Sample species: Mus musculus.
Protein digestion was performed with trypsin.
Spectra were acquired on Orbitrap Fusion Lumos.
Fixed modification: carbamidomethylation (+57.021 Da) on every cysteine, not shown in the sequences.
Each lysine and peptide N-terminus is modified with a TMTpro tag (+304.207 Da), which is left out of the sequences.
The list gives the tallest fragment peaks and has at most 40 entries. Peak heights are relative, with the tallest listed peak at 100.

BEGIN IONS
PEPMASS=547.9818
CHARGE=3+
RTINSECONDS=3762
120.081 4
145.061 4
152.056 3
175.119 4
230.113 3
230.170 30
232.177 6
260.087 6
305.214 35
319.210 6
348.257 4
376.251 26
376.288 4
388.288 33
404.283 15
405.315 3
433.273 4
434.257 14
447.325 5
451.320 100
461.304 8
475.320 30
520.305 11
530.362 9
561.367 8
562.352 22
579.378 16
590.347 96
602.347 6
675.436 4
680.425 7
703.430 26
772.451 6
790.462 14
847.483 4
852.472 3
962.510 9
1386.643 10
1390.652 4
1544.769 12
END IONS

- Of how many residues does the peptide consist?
  A total of 10 residues.

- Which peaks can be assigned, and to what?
  451.320 is y1 +K, 579.378 is y2 +Q, 680.425 is y3 +T, 852.472 is y5 +GD, 404.283 is b1 +V, 475.320 is b2 +A, 590.347 is b3 +D, 703.430 is b4 +I, 790.462 is b5 +S, 847.483 is b6 +G, 962.510 is b7 +D, 561.367 is y2-18, 772.451 is b5-18, 376.288 is a1, 447.325 is a2, 562.352 is a3, 675.436 is a4, 145.061 is SG internal, 230.113 is TQ internal, 260.087 is SGD internal, 305.214 is intact tag

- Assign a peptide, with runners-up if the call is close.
  VADISGDTQK - 0.99